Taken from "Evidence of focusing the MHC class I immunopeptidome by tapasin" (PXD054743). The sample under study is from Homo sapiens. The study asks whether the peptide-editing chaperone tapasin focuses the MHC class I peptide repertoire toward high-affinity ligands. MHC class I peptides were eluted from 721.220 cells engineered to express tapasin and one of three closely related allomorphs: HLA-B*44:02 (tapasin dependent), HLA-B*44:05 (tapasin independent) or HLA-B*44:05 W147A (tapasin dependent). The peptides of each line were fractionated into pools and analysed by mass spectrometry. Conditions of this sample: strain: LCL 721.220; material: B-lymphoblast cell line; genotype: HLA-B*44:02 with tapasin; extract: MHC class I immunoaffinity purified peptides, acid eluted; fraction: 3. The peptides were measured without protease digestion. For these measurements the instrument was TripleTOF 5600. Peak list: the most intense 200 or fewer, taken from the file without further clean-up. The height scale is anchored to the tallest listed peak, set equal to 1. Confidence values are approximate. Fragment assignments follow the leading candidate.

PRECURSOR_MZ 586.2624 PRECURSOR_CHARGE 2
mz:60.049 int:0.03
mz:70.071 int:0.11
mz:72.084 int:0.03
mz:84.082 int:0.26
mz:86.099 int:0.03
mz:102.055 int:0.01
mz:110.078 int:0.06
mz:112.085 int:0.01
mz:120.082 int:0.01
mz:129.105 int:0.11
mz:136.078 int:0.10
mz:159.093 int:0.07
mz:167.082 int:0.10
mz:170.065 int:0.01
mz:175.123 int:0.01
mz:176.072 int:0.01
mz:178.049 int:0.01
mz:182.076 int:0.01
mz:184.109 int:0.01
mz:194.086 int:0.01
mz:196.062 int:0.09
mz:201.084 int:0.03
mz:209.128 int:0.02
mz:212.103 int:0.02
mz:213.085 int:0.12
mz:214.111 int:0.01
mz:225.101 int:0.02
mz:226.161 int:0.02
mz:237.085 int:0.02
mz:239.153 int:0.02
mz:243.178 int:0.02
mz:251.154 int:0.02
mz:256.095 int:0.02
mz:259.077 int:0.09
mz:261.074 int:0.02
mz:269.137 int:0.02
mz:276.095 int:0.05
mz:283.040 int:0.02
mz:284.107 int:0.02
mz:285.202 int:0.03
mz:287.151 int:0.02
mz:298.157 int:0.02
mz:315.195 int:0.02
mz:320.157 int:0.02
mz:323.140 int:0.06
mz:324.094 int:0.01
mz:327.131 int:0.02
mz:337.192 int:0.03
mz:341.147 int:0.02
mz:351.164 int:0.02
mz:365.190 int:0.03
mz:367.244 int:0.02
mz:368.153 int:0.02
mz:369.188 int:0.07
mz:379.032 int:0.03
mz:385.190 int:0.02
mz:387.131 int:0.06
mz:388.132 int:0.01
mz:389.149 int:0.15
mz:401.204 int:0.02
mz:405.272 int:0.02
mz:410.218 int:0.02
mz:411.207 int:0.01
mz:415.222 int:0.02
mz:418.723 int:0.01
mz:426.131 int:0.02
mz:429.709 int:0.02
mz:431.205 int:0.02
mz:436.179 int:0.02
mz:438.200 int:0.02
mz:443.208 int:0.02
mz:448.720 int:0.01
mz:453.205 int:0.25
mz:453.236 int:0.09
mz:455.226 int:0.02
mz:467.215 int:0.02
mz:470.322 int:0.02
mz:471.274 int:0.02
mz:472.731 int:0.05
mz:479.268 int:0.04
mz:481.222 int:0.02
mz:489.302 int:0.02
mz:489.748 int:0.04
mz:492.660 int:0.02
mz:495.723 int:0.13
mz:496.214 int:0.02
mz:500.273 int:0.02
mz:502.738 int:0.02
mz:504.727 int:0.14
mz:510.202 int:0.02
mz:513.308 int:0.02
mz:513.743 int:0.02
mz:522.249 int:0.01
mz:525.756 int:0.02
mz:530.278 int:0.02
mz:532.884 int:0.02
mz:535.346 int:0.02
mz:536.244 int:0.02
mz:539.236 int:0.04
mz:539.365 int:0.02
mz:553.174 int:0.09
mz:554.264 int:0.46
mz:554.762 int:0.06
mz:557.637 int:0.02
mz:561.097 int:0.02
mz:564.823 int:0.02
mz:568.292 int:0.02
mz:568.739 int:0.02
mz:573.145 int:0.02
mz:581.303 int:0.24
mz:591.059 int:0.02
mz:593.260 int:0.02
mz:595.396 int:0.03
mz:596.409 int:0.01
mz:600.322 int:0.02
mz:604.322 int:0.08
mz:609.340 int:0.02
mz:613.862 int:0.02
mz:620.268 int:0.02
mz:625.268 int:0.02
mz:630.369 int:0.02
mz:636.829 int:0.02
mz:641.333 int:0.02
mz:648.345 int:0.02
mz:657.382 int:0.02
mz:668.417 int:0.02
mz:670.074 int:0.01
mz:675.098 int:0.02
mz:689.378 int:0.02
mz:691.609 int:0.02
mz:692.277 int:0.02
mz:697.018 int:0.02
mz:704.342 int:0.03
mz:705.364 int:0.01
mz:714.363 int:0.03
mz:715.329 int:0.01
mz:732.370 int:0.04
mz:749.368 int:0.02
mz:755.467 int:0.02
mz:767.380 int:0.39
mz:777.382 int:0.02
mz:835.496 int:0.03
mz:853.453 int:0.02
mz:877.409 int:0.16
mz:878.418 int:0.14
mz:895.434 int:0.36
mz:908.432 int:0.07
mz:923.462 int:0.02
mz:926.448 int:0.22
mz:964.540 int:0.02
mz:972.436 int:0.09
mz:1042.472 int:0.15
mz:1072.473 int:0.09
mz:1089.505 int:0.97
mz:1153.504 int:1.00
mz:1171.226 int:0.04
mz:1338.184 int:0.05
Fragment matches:
y3 453.205
y4 581.303
y5 767.380
y6 895.434
y7 1042.472
b7^2+ 495.723
y3-NH3 436.179
y5-H2O 749.368
b2-CH4SO 213.085
b2-H2O 259.077
b3-H2O 387.131
b7-CH4SO 926.448
b7-H2O 972.436
a1 102.055
prec-CH4SO^2+ 554.264
immonium R-NH3 112.085
immonium Y 136.078
immonium W 159.093
b3-H2O iso1 388.132
prec-CH4SO^2+ iso1 554.762
Likeliest peptide: EM(ox)QWKRDY, firm, 99%
Mods: oxidation on M2
Monoisotopic mass: 1170.5128 Da
Intensity explained: 32%
Bond coverage: 6 of 7
Taxon: Homo sapiens
Observed mass: 1170.510 Da